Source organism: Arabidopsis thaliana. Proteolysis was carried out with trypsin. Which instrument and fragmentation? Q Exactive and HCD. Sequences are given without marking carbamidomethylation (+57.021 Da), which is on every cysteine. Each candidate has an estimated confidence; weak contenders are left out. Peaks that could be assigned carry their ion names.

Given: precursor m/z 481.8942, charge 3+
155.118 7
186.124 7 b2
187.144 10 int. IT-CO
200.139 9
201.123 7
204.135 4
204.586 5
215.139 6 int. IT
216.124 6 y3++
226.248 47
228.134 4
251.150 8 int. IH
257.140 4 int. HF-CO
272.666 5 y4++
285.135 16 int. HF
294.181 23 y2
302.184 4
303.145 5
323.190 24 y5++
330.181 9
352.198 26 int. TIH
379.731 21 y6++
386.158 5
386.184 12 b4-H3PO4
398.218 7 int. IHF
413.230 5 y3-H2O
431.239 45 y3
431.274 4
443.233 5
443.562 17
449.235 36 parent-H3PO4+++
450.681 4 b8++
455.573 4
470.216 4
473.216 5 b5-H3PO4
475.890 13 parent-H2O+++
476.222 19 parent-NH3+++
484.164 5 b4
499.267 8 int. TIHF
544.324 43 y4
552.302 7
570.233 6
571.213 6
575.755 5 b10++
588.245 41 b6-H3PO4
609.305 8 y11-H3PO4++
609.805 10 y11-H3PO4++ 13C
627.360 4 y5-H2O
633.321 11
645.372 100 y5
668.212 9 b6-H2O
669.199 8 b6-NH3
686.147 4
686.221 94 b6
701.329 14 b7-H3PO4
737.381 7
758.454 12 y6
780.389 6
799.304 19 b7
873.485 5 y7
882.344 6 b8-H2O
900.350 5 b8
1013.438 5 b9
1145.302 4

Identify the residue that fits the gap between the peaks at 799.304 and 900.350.
The spacing comes out at 101.046. That corresponds to threonine (T), residue mass 101.048.

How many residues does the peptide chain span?
Residues: 12.

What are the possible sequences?
KGS(+79.97)MSDITIHFK
Match probability: 95%
Also possible: KGSMS(+79.97)DITIHFK 5%
Positional isomers that this scan does not fully resolve.

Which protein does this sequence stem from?
Uncharacterized protein (AN1_LOCUS11338, A0A654F2Z1), residues 54 to 65; the same sequence is also encoded elsewhere (other genes: 1).